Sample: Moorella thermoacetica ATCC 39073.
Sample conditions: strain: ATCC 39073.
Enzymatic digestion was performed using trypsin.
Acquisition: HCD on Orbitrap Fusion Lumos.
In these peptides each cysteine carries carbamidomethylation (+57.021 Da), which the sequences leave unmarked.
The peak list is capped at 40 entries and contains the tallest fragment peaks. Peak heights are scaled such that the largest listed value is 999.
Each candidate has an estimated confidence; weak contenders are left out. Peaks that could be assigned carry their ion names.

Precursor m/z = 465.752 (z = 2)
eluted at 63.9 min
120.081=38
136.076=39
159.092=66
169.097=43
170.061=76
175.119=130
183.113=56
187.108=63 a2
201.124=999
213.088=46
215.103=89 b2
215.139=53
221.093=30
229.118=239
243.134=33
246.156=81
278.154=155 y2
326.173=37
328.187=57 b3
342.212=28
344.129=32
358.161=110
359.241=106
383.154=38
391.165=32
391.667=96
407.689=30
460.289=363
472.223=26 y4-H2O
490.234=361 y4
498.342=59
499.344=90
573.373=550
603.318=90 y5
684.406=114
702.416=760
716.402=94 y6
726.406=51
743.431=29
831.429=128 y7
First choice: VDLLPDMK
Reliability: 99%
Runners-up: none in contention
Mods: none
Calculated monoisotopic mass: 929.4892 Da
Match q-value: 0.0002
Order not fixed by the main ion series: P5-D6, M7-K8
Probable second peptide in the scan: DLELTLAR, 2+, precursor 465.77. Ions: 175.119 -> y1, 229.118 -> b2, 246.156 -> y2, 358.161 -> b3, 359.241 -> y3, 460.289 -> y4, 573.373 -> y5, 702.416 -> y6